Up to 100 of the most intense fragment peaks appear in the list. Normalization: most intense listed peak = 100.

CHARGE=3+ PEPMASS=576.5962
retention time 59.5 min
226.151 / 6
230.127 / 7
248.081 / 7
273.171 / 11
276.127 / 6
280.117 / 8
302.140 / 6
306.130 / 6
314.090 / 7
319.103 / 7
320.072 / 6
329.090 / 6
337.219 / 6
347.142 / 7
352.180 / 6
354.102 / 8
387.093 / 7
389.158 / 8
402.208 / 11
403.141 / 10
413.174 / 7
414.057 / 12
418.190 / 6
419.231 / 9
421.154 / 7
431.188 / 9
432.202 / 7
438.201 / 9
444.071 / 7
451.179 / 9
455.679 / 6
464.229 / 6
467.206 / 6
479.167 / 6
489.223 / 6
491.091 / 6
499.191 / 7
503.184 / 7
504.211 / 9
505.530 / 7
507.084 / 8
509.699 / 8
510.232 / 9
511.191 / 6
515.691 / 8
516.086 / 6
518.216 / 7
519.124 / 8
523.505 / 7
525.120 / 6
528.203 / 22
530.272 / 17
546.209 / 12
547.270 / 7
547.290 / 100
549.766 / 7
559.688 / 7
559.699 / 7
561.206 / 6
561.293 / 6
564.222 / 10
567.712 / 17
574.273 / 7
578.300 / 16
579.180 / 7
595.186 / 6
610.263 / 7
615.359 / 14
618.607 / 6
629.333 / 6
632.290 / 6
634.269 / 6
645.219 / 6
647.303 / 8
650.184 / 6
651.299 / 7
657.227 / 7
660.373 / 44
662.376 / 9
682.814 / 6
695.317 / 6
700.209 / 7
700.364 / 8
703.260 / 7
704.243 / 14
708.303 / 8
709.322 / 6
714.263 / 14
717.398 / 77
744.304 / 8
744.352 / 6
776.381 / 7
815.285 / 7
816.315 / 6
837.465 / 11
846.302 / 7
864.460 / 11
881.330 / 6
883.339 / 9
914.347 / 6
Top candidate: EAFTDADNFGIQFPR (0.90)
Matched intensity: 32%
Cleavages seen: 7 of 14
Stretches of unproven order: E1-D5, D7-N8, F13-R15
Fragment assignments: 402.21 [y(3)-NH3], 403.14 [int(TDAD)], 419.23 [y(3)], 431.19 [b(4)-H2O], 546.21 [b(5)-H2O], 547.27 [y(9) 2+], 547.29 [y(4)], 564.22 [b(5)], 574.27 [y(10)-NH3 2+], 660.37 [y(5)], 700.36 [y(6)-NH3], 717.40 [y(6)], 864.46 [y(7)]

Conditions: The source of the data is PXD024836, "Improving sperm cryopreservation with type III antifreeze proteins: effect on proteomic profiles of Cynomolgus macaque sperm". Sample details: organism: Macaca fascicularis; material: sperm. The sample was digested using trypsin. The peptides were measured on timsTOF Pro.